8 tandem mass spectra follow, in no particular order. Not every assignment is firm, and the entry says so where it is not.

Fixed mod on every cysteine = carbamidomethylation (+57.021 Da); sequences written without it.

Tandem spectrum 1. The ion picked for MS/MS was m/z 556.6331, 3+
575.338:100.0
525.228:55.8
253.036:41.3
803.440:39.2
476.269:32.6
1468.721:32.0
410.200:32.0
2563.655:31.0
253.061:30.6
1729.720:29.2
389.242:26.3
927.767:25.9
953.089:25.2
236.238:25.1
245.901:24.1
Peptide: none found

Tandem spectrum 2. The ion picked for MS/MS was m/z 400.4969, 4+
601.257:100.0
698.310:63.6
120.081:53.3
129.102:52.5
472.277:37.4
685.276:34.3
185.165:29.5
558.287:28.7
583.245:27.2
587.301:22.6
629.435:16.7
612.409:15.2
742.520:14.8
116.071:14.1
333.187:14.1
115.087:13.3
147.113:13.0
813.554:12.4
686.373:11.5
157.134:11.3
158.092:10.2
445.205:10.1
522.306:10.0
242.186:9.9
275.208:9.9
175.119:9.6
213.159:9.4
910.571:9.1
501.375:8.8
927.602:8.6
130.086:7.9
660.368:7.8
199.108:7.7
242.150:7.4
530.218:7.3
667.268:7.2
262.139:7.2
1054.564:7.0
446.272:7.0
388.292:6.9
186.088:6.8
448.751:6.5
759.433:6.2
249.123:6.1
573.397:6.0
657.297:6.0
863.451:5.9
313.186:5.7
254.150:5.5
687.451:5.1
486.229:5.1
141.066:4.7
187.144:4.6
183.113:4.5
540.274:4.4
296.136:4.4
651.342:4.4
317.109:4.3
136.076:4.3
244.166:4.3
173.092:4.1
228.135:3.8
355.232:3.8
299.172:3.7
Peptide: not identified

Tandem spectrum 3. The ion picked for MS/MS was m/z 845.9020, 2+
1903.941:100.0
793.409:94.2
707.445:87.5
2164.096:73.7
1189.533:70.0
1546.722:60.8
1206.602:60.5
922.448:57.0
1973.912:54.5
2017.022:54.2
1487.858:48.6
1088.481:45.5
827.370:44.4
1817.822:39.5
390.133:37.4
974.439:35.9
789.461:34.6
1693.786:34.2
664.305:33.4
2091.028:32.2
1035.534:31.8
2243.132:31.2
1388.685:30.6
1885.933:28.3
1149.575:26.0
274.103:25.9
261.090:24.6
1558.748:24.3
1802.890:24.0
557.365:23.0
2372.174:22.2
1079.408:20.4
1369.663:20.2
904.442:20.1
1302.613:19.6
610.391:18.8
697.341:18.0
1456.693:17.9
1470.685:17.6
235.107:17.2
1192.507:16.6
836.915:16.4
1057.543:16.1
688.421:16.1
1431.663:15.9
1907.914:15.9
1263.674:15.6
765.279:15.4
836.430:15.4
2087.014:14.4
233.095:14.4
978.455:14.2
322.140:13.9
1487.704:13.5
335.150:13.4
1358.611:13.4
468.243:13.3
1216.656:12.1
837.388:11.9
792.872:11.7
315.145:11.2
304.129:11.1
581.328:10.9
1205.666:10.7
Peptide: unassigned

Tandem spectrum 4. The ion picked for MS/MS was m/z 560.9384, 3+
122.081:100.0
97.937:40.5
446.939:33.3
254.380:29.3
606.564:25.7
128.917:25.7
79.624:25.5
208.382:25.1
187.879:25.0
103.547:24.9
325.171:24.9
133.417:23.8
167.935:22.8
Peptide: DHGMYALFPAMGSKR 35% / something unlisted 65%
Peak identities: 325.171 -> y6++

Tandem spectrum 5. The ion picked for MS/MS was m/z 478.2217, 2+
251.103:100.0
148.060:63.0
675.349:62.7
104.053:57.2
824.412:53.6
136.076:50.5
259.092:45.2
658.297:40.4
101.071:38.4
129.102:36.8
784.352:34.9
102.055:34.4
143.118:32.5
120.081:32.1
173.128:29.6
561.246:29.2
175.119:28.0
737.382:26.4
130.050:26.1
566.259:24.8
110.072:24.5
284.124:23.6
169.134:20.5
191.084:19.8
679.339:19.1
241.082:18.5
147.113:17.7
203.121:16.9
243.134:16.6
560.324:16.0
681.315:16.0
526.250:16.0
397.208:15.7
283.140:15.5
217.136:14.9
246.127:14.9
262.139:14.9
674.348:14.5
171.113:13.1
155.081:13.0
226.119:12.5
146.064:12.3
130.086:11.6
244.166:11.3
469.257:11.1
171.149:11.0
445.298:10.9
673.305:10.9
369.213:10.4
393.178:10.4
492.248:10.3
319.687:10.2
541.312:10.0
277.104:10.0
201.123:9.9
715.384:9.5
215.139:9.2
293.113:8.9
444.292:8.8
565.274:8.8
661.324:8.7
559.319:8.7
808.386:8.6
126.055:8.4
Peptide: GPQPGEIEE 70% / something unlisted 30%
Peak identities: 101.071 -> imm(Q); 102.055 -> imm(E); 130.050 -> y1-H2O+; 148.060 -> y1+; 155.081 -> b2+; 259.092 -> y2-H2O+; 277.104 -> y2+; 283.140 -> b3+; 566.259 -> b6+; 661.324 -> b7-H2O+; 673.305 -> y6+; 679.339 -> b7+; 808.386 -> b8+

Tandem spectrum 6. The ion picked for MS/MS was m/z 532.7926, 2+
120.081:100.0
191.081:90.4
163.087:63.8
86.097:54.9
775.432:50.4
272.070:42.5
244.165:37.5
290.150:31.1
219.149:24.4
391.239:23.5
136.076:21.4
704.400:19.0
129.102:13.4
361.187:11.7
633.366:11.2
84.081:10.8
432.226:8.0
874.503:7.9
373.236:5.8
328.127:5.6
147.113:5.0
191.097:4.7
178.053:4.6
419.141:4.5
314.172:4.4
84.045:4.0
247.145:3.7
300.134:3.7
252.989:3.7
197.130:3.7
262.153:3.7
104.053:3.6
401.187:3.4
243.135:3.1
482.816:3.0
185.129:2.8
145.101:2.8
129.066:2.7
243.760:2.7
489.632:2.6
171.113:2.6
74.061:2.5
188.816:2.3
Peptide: no peptide assigned

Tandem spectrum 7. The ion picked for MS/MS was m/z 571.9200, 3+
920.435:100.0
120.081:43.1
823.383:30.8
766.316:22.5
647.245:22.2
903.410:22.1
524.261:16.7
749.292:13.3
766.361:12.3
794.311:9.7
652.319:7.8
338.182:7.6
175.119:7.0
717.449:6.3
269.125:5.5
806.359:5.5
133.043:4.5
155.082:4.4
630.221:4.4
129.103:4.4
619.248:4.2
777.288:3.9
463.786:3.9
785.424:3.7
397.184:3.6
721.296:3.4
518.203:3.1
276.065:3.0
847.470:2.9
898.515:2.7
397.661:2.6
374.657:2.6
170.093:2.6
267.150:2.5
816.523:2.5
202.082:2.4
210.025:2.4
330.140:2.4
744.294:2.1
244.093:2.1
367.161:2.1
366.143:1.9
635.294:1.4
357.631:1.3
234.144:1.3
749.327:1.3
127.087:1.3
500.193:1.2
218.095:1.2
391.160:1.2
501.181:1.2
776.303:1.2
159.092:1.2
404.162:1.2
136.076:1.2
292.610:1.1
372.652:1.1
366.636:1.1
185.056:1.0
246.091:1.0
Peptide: no confident match

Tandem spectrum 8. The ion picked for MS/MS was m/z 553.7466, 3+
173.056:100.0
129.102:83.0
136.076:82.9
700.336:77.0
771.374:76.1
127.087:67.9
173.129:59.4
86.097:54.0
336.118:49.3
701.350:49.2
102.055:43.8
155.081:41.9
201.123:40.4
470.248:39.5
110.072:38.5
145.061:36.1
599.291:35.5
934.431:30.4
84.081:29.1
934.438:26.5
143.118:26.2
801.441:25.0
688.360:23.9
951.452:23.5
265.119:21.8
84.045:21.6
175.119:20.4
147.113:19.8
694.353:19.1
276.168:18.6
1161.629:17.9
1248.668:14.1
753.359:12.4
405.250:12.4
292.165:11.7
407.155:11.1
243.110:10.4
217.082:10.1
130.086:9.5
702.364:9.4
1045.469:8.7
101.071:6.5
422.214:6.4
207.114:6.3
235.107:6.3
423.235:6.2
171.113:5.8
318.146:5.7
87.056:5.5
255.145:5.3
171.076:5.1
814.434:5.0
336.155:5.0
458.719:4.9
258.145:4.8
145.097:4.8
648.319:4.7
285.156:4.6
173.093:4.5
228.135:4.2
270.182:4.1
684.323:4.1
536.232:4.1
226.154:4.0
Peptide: unknown

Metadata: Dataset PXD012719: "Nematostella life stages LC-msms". The sample was sourced from Nematostella vectensis. The peptides come from proteins digested with trypsin. Which instrument? Q Exactive. Note that fragments of known charge are reported as if singly charged.